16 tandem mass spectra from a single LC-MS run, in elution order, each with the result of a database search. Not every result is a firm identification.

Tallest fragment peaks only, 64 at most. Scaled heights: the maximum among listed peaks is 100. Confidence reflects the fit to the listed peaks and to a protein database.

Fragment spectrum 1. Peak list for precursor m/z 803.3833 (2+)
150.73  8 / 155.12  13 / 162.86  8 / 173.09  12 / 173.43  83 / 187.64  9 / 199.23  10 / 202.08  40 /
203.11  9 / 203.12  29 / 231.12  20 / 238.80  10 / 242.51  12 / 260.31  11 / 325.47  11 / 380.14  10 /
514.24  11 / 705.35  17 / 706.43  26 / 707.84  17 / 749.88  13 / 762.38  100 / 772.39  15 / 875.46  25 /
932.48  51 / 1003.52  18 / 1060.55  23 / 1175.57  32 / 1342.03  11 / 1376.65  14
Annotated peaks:
  762.38 y8
  932.48 y10
  1175.57 y13
  203.12 a2
  875.46 y9
  1060.55 y12
  231.12 b2
  1003.52 y11
  705.35 y7
Candidates, best first:
  VMAEN[Deamidated]GAGIGPASSTSR (prob. 90%)
Precursor mass error: +3.5 ppm; Neutral mass: 1604.752 Da; Order not fixed by the main ion series: V1-M2, A3-E4, P11-R17

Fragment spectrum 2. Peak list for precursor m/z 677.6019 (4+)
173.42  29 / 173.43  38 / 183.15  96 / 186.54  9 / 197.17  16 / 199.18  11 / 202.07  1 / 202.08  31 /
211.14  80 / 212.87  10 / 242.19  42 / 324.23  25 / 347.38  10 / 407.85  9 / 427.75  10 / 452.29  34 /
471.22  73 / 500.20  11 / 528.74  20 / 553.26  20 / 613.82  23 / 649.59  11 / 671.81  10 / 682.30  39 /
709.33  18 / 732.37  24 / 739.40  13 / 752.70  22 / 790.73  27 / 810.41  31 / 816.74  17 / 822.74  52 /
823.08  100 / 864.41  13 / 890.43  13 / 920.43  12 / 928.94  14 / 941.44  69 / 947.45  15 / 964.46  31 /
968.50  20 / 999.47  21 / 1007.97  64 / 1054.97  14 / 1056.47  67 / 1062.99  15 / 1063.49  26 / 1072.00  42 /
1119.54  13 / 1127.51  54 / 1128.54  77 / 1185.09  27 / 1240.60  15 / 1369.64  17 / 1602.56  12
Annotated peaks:
  823.08 y21+++ M+1
  183.15 PL-CO internal
  211.14 PL internal
  1128.54 y19++
  471.22 y7++
  941.44 y7
  1056.47 y8
  1007.97 y17++
  1127.51 y9
  822.74 y21+++
  242.19 b2
  1072.00 y18++
  682.30 y5
  452.29 PLLQ internal
  964.46 y16++
  810.41 y6
  1185.09 y20++
  1063.49 y18-NH3++
  324.23 PLL internal
  752.70 y19+++
  999.47 y17-NH3++
  528.74 y8++
  553.26 y4
  1369.64 y11
  1240.60 y10
  1062.99 y18-H2O++
  928.94 y15++
  1119.54 y19-H2O++
  864.41 y14++
  920.43 y15-NH3++
Candidates, best first:
  IKPLLQSAETEKELAN[Deamidated]MKENYEK (prob. 99%)
Precursor mass error: -0.0 ppm; Neutral mass: 2706.378 Da; Order not fixed by the main ion series: I1-K2, T10-K12, N20-K23

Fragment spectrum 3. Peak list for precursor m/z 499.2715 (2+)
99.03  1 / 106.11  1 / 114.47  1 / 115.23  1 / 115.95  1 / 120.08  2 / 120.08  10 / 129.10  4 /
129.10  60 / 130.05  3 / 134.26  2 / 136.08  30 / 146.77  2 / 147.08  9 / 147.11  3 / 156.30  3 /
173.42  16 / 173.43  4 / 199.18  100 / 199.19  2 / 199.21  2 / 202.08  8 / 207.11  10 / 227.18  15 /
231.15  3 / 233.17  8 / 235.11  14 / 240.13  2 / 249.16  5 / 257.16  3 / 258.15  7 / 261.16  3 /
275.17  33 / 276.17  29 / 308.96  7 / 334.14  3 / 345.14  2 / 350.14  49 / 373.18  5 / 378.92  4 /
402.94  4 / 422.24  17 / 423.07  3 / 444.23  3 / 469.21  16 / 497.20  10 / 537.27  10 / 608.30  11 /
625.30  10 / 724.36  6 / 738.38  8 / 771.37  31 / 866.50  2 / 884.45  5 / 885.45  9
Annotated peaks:
  199.18 a2
  350.14 YAD internal
  275.17 y2
  771.37 y6
  136.08 imm. Y
  276.17 FK internal
  422.24 y3
  227.18 b2
  235.11 YA internal
  608.30 y5
  207.11 YA-CO internal
  497.20 YADF internal
  120.08 imm. F
  537.27 y4
  147.08 y1
  258.15 y2-NH3
  884.45 y7
  130.05 y1-NH3
  257.16 y2-H2O
  334.14 ADF internal
Candidates, best first:
  ILYADFKQ (prob. 50%)
  IIYADFKQ (prob. 50%)
Neutral mass: 996.528 Da

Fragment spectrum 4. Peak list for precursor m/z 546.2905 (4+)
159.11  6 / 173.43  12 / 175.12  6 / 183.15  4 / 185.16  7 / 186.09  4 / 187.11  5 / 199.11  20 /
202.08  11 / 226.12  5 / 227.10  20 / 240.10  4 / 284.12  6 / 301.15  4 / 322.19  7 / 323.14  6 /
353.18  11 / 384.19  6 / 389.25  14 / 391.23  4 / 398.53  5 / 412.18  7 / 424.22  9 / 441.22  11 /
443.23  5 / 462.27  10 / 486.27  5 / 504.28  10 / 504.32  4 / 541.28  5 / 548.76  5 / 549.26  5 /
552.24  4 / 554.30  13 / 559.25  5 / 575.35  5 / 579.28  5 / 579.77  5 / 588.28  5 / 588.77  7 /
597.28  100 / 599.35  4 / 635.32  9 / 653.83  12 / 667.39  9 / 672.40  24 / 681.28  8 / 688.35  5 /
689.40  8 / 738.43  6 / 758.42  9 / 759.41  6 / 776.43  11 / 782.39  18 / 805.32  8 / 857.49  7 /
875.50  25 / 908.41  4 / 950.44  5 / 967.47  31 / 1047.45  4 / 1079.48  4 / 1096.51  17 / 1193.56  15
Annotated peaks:
  597.28 y10++
  967.47 y8
  875.50 b8
  227.10 PE internal
  199.11 PE-CO internal
  782.39 y6
  1096.51 y9
  1193.56 y10
  389.25 y3
  653.83 y11++
  776.43 b7
  504.28 y4
  758.42 b7-H2O
  635.32 y5
  689.40 b6
  412.18 PEGQ internal
  857.49 b8-H2O
  588.77 y10-NH3++
  284.12 PEG internal
  759.41 b7-NH3
  159.11 SV-CO internal
  559.25 PEGQF internal
  486.27 y4-H2O
  187.11 SV internal
  950.44 y8-NH3
  588.28 y10-H2O++
  549.26 y9++ M+1
  398.53 y10+++
  548.76 y9++
  391.23 b3
  186.09 NA internal
  504.32 b4
  1079.48 y9-NH3
Candidates, best first:
  YKVLNASVIPEGQFMDNKK picked at isotope +1 (prob. 99%)
Neutral mass: 2181.133 Da (M+1 peak); Order not fixed by the main ion series: Y1-V3, N5-A6, G12-Q13, N17-K19

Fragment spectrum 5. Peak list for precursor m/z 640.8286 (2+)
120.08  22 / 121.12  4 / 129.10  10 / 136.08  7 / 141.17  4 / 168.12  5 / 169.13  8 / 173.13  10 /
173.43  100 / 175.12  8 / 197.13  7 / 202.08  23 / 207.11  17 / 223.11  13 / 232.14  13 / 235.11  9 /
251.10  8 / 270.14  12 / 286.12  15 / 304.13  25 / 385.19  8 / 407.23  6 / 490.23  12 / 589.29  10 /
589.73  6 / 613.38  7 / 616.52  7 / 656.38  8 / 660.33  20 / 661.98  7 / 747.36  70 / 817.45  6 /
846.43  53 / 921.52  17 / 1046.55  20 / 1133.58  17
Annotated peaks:
  747.36 y7
  846.43 y8
  304.13 b3-H2O
  120.08 imm. F
  660.33 y6
  1046.55 y10
  1133.58 y11
  207.11 a2
  232.14 y2
  490.23 y4
  589.29 y5
  235.11 b2
  175.12 y1
Candidates, best first:
  FSSIVSAVEEGR (prob. 99%)
Precursor mass error: +1.4 ppm; Organism: Salmo salar; Neutral mass: 1279.643 Da; Order not fixed by the main ion series: S3-I4

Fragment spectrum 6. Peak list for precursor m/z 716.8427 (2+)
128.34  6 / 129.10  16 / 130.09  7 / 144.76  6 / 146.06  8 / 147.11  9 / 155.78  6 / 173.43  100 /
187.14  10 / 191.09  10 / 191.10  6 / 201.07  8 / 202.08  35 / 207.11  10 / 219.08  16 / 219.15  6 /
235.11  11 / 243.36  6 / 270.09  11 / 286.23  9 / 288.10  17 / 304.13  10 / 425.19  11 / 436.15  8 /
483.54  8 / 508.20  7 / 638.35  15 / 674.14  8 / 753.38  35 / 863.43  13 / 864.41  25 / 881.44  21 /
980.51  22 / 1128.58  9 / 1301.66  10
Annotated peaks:
  753.38 y7
  864.41 y8-NH3
  980.51 y9
  881.44 y8
  288.10 b3-H2O
  129.10 y1-H2O
  219.08 b2
  638.35 y6
  863.43 y8-H2O
  235.11 SF internal
  191.09 a2
  207.11 SF-CO internal
  147.11 y1
  201.07 b2-H2O
  130.09 y1-NH3
Candidates, best first:
  MSSFVQN[Deamidated]GSTFVK (prob. 99%)
Precursor mass error: +0.3 ppm; Neutral mass: 1431.671 Da; Order not fixed by the main ion series: M1-S2, S3-F4, G8-V12

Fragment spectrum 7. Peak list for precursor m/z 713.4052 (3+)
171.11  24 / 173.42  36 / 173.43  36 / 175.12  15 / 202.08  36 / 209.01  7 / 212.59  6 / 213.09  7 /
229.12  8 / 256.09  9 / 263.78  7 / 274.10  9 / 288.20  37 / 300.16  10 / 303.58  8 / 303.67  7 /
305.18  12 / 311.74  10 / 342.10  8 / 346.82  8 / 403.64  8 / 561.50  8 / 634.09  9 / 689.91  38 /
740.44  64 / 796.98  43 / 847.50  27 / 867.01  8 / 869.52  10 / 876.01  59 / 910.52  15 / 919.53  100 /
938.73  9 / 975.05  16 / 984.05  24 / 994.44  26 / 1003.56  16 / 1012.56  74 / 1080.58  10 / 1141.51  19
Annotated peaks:
  919.53 y17++
  1012.56 y19++
  740.44 y13++
  876.01 y16++
  796.98 y14++
  689.91 y12++
  288.20 y2
  847.50 y15++
  171.11 b2
  984.05 y18++
  975.05 y18-H2O++
  1003.56 y19-H2O++
  910.52 y17-H2O++
  175.12 y1
  300.16 b3
  274.10 GES internal
  256.09 GES-H2O internal
  867.01 y16-H2O++
Candidates, best first:
  LGESGTLTSQIIGRPLPEIR picked at isotope +1 (prob. 99%)
Organism: Salmo salar; Neutral mass: 2137.194 Da (M+1 peak); Order not fixed by the main ion series: S9-E18

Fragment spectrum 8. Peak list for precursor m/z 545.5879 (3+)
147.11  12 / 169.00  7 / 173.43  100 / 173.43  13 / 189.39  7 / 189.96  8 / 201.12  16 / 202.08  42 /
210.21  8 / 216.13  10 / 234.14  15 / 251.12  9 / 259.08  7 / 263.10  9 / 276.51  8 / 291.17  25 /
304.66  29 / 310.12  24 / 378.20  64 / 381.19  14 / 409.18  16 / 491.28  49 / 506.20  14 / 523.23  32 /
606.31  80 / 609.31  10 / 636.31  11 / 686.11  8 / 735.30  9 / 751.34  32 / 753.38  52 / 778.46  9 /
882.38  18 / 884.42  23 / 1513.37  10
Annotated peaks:
  606.31 y6
  378.20 y4
  753.38 y7
  491.28 y5
  751.34 b7
  523.23 b5
  291.17 y3
  310.12 b3
  884.42 y8
  882.38 b8
  201.12 IS internal
  409.18 b4
  234.14 y2
  506.20 b5-NH3
  381.19 a4
  147.11 y1
  636.31 b6
  216.13 y2-H2O
  263.10 FD internal
Candidates, best first:
  GDHVNLDMFDISGSK (prob. 99%)
Precursor mass error: +0.8 ppm; Organism: Salmo salar; Neutral mass: 1633.742 Da; Order not fixed by the main ion series: G1-H3

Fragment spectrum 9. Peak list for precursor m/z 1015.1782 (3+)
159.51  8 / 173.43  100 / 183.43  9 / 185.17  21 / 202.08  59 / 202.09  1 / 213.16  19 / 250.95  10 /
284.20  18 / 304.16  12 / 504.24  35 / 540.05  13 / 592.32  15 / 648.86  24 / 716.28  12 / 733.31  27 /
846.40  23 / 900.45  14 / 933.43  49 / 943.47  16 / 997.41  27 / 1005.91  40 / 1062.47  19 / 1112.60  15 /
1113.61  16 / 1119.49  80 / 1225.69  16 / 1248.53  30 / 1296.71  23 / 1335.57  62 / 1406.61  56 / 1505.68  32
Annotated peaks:
  1119.49 y10
  1335.57 y12
  1406.61 y13
  933.43 y8
  504.24 y4
  1505.68 y14
  1248.53 y11
  733.31 y6
  648.86 b12++
  846.40 y7
  1296.71 b12
  185.17 a2
  1062.47 y9
  213.16 b2
  284.20 b3
  1113.61 b10 M+1
  1112.60 b10
  304.16 y2
  716.28 y6-NH3
Candidates, best first:
  LVALTQEKNDLALQVASEGESLNDAEER picked at isotope +1 (prob. 98%)
Neutral mass: 3042.513 Da (M+1 peak); Order not fixed by the main ion series: L1-V2, L4-D10, L11-A12, L13-Q14, N23-D24, A25-E26, E27-R28

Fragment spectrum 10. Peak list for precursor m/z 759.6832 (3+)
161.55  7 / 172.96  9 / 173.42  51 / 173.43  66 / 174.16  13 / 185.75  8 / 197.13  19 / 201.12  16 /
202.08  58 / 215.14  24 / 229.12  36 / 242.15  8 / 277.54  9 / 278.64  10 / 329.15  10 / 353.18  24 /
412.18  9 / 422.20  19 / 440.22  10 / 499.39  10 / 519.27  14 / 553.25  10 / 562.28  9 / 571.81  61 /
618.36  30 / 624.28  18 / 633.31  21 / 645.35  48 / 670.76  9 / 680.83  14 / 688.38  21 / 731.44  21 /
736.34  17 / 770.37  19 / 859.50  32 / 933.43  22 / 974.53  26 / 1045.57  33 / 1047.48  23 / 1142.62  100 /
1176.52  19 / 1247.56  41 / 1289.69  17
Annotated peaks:
  1247.56 y10
  215.14 a2
  353.18 b3-H2O
  1047.48 y8
  933.43 y7
  633.31 y5
  1176.52 y9
  770.37 y6
  624.28 y10++
  736.34 y12-NH3++
  680.83 y11++
  519.27 y4
  440.22 b4-H2O
  329.15 AEQ internal
Candidates, best first:
  ELQSMAEQLAENYHNTWGR (prob. 90%)
Precursor mass error: -0.1 ppm; Neutral mass: 2276.028 Da; Order not fixed by the main ion series: E1-Q8, T16-R19

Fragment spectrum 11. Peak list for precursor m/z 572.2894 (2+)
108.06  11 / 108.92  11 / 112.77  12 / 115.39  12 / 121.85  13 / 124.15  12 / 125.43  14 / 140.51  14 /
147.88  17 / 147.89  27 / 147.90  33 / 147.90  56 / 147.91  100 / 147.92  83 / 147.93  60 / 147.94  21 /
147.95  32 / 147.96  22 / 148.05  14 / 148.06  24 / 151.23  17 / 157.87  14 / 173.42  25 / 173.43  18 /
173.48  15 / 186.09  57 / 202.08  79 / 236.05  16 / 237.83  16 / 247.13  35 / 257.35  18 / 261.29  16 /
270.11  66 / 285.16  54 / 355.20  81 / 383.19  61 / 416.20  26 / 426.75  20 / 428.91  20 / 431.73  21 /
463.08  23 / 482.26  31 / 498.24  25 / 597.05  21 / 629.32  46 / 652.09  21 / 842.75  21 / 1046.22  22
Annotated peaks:
  186.09 b2
  285.16 b3
  629.32 y6
  247.13 y2
  416.20 b4
  498.24 b5-NH3
  148.06 y1
Candidates, best first:
  ANVMVPGDIVE (prob. 99%)
Precursor mass error: +0.1 ppm; Organism: Salmo salar; Neutral mass: 1142.564 Da; Order not fixed by the main ion series: A1-N2, P6-I9

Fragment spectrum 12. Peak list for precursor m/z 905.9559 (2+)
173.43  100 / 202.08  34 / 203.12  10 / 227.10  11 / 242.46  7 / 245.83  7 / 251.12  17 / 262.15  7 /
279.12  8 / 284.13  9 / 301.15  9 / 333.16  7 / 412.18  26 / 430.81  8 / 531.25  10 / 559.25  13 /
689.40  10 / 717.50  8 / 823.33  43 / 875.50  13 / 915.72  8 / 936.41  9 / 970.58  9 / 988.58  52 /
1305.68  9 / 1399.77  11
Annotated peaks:
  988.58 b9
  823.33 y7
  412.18 PEGQ internal
  875.50 b8
  559.25 PEGQF internal
  1399.77 b13
  689.40 b6
  970.58 b9-H2O
  936.41 y8
  284.13 PEG internal
  333.16 GQF internal
Candidates, best first:
  YKVLNASVIPEGQFMD (prob. 90%)
Precursor mass error: +0.1 ppm; Neutral mass: 1809.897 Da; Order not fixed by the main ion series: Y1-A6, S7-V8, P10-Q13, F14-D16

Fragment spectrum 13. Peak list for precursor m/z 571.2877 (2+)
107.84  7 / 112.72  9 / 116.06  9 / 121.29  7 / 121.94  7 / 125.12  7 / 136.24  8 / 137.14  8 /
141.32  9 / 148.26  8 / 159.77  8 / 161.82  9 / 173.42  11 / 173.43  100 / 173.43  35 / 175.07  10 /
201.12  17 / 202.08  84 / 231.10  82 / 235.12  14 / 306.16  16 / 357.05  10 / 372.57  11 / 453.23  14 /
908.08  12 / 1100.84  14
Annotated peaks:
  231.10 y2
  306.16 b3
  453.23 b4
  235.12 b2
Candidates, best first:
  PHAFPFLTPD (prob. 75%)
Neutral mass: 1140.561 Da

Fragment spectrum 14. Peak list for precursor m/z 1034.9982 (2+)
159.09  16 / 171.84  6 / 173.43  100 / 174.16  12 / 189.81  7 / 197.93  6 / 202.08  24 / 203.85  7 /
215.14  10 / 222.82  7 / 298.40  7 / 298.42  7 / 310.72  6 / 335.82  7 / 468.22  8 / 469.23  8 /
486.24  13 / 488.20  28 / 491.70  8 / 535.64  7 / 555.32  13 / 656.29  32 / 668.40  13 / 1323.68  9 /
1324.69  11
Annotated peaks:
  656.29 y6
  488.20 y4
  159.09 imm. W
  486.24 b4
  668.40 PSLEKI internal
  555.32 PSLEK internal
  1324.69 y12 M+1
  215.14 a2
  1323.68 y12
  468.22 b4-H2O
Candidates, best first:
  EIWGMEPSLEKIPAPDEQ (prob. 60%)
Neutral mass: 2067.982 Da

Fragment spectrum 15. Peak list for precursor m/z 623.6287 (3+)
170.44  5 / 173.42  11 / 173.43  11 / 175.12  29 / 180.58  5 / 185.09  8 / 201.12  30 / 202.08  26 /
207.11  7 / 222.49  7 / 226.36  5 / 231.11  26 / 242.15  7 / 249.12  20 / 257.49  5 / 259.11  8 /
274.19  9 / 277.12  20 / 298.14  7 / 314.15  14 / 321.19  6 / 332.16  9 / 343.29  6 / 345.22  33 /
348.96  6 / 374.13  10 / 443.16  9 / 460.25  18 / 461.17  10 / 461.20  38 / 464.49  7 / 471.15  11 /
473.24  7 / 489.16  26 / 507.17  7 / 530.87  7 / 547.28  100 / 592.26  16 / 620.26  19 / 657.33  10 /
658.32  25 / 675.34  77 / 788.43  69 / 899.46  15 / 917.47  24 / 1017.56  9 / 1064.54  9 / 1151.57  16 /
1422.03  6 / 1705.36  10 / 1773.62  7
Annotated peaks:
  547.28 y5
  675.34 y6
  788.43 y7
  461.20 PSFE internal
  345.22 y3
  175.12 y1
  489.16 b4-H2O
  658.32 y6-NH3
  917.47 y8
  249.12 a2
  277.12 b2
  620.26 b5
  460.25 y4
  1151.57 y10
  592.26 a5
  899.46 y8-H2O
  314.15 PSF-H2O internal
  657.33 y6-H2O
  374.13 b3-H2O
  274.19 y2
  332.16 PSF internal
  1064.54 y9
  259.11 b2-H2O
  185.09 PS internal
  507.17 b4
  242.15 LQ internal
Candidates, best first:
  EFDDLPSFELQSDAVR picked at isotope +1 (prob. 99%)
Organism: Salmo salar; Neutral mass: 1867.864 Da (M+1 peak); Order not fixed by the main ion series: E1-F2

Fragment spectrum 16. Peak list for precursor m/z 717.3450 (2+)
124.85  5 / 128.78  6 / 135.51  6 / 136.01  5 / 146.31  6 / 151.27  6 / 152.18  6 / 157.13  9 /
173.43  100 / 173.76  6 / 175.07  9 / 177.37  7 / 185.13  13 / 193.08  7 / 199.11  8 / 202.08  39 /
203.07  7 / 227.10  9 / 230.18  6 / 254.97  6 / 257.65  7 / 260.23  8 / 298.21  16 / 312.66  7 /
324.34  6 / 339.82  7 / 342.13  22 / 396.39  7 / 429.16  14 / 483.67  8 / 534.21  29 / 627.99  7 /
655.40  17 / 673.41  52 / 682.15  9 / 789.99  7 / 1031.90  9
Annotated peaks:
  534.21 y5
  298.21 b3
  185.13 b2
  157.13 a2
  175.07 y2-H2O
  193.08 y2
Candidates, best first:
  AILLSMAAEPEDSS (prob. 80%)
Neutral mass: 1432.675 Da

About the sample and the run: Salmon, beef fat and beetroot were mixed in 20% steps (21 mixtures), cooked repeatedly in ceramic vessels and the charred foodcrust was sampled after the 1st, 5th and 9th cooking and after 52 days of burial. Proteomics tested how well the recovered proteins reflect the food input. This deposit holds a few food reference runs and a foodcrust run. Proteolytic enzyme: trypsin. These are HCD spectra acquired on Orbitrap Fusion.